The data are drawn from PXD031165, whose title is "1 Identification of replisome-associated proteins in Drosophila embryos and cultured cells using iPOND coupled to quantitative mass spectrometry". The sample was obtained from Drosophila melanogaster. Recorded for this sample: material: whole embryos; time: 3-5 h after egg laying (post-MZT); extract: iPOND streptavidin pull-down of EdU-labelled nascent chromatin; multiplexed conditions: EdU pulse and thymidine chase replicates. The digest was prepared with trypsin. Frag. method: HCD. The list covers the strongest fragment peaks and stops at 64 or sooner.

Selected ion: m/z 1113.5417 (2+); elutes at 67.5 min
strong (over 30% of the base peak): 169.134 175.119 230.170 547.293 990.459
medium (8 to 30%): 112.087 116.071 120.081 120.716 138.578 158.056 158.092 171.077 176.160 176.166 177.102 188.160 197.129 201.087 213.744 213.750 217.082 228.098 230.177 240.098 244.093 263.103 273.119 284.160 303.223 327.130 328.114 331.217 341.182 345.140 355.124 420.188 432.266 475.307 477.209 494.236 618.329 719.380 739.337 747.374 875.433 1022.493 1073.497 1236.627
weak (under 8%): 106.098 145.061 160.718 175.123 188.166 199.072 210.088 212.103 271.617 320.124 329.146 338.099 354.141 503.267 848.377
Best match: [TMT6plex]-TTDAEQDTIPVSGSTGFDR
Confidence: confident
Modified residues: a TMT 6/10/11-plex tag on the N-terminus | Monoisotopic mass: 2225.0651 Da | Mass error: +1.7 ppm | Matched intensity: 72% | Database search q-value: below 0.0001 | Source protein: Heterochromatin protein 1 (Su(var)205, P05205) | Location: 127-145 | Organism: Drosophila melanogaster
Fragment assignments:
immonium R-17	112.087
immonium F	120.081
int. SG	145.061
y1-17	158.092
int. PV-28	169.134
y1	175.119
int. PV	197.129
int. TD-18	199.072
int. AE	201.087
int. TD	217.082
whole tag	230.170
int. QD	244.093
int. FD	263.103
y2-17	273.119
int. PVS	284.160
a1	303.223
int. GFD	320.124
int. QDT-18	327.130
int. AEQ	329.146
b1	331.217
int. PVSG	341.182
int. QDT	345.140
y3-17	420.188
b2	432.266
y4-17	477.209
y4	494.236
b3	547.293
b4	618.329
a5	719.380
y7	739.337
b5	747.374
b6	875.433
b7	990.459
y10	1022.493
b8-18	1073.497
y12	1236.627